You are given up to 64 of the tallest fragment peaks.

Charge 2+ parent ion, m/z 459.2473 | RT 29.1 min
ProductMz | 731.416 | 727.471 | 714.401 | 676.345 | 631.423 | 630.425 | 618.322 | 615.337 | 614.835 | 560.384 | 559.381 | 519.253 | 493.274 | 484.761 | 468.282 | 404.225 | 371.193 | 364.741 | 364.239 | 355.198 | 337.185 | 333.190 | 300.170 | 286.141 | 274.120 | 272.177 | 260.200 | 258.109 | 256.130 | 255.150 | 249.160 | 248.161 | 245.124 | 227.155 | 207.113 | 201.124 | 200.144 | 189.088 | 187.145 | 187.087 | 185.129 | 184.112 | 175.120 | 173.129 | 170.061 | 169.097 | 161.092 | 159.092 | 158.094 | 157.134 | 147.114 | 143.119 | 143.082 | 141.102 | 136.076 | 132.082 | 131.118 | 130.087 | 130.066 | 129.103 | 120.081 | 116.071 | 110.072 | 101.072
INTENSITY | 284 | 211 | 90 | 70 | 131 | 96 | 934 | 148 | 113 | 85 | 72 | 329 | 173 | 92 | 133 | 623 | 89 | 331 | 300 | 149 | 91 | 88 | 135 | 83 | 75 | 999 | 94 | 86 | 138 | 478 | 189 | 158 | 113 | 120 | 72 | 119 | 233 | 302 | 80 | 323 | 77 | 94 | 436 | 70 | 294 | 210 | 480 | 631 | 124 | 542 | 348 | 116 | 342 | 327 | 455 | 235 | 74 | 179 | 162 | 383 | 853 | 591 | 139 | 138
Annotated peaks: a2 = 272.177, y6 = 618.322, imm(W) = 159.092, y4 = 404.225, y1 = 175.120, y5 = 519.253, y7 = 731.416, b2 = 300.170, y1-NH3 = 158.094, y2-NH3 = 245.124, y3 = 333.190, int(DAA) = 258.109, int(VDA) = 286.141
Plausible peptides:
#1 WIVDAASR | 99%
Modifications: none | Monoisotopic mass: 916.4767 Da | Mass error: +3.7 ppm | Explained intensity: 31% | Measured neutral mass: 916.480 Da | Order not shown by the fragments: A6-S7

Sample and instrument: Digested with trypsin. The instrument was Q Exactive HF, and the fragmentation method was HCD.